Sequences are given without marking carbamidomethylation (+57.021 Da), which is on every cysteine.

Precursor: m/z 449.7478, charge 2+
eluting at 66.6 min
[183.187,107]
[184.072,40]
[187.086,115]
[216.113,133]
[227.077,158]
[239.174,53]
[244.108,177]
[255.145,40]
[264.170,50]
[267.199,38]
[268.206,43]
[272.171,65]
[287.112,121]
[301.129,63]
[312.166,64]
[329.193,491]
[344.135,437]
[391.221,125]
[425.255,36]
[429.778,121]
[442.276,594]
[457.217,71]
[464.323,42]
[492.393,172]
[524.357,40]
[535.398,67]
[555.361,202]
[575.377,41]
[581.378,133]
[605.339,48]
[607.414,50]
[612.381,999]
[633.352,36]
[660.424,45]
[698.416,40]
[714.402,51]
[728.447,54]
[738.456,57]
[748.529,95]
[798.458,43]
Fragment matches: 216.113 internal WG-CO | 244.108 internal WG | 255.145 y2-NH3 | 272.171 y2 | 287.112 b2 | 312.166 y3-NH3 | 329.193 y3 | 344.135 b3 | 391.221 y7-NH3 2+ | 425.255 y4-NH3 | 442.276 y4 | 457.217 b4 | 555.361 y5 | 612.381 y6 | 798.458 y7
Ranked matches:
* [+43.0058]-GWGLLGPR (99%)
Modified residues: carbamylation on the N-terminus | Theoretical neutral mass: 897.4821 Da | Mass error: -1.2 ppm | From protein: ATP-dependent RNA helicase DHX30 (DHX30, Q7L2E3) | Residues: 123-130 | Residues whose order the peaks leave open: P7-R8

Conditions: The analysed material came from Homo sapiens. Conditions of this sample: strain: BT-474; material: cultured breast cancer cells; extract: full proteome, hydrophilic strong anion exchange fractionation; fraction: 2. The digest was prepared with trypsin. For these spectra the fragmentation method was HCD.